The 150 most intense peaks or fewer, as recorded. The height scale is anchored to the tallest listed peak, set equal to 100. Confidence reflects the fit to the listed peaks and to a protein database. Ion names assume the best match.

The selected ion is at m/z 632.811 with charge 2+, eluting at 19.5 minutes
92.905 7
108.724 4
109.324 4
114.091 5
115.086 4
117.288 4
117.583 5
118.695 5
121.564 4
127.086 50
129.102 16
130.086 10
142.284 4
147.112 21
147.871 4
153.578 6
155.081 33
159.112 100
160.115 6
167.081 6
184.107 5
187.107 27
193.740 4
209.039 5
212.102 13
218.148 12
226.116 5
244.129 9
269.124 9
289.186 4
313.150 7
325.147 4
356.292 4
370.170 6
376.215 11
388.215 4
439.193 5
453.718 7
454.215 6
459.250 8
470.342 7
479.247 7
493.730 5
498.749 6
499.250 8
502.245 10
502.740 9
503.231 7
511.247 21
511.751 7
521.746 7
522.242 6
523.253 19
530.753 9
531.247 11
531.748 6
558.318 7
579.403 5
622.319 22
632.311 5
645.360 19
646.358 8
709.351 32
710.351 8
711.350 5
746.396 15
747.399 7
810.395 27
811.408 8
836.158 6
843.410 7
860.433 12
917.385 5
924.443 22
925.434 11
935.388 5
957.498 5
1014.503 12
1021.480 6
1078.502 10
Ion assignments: 147.112: y1 | 218.148: y2 | 289.186: y3 | 376.215: y4 | 523.253: y5 | 622.319: y6 | 709.351: y7 | 810.395: y8 | 924.443: y9 | 1021.480: y10 | 511.247: y10^2 | 1078.502: y11 | 187.107: b2 | 244.129: b3 | 129.102: y1-H2O | 130.086: y1-NH3 | 459.250: y5-CH4SO | 558.318: y6-CH4SO | 746.396: y8-CH4SO | 453.718: y9-H2O^2 | 957.498: y10-CH4SO | 479.247: y10-CH4SO^2 | 502.245: y10-H2O^2 | 502.740: y10-NH3^2 | 530.753: y11-H2O^2 | 531.247: y11-NH3^2 | 226.116: b3-H2O | 159.112: a2 | 127.086: int. GP-CO | 155.081: int. GP | 184.107: int. PN-CO | 212.102: int. PN | 269.124: int. GPN | 313.150: int. PNT | 370.170: int. GPNT | 499.250: int. PNTSV | 160.115: a2 13C | 454.215: y9-H2O^2 13C | 511.751: y10^2 13C | 531.748: y11-NH3^2 13C | 710.351: y7 13C | 711.350: y7 13C2 | 747.399: y8-CH4SO 13C
ID: SVGPNTSVM(ox)SAAK - 99%
Formula: C51H89N15O20S; Theoretical neutral mass: 1263.6129 Da; Bond coverage: 11 of 12; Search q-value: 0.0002; Species: Nitrospira moscoviensis; Observed mass: 1263.607 Da

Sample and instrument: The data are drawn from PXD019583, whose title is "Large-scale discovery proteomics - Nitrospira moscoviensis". This sample is of Nitrospira moscoviensis origin. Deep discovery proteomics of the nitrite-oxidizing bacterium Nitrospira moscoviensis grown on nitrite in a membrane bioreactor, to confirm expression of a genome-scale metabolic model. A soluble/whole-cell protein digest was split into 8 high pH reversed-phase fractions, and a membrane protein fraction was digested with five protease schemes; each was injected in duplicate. Recorded for this sample: run type: fraction series; strain: M-1; genome: NZ_CP011801.1; material: cells; medium: NOB mineral salts medium with nitrite; setting: membrane bioreactor, steady state; extract: soluble protein fraction, high pH reversed-phase fractionated; fraction: high pH fraction 2. Enzymatic digestion was performed using trypsin. Instrument: Q Exactive.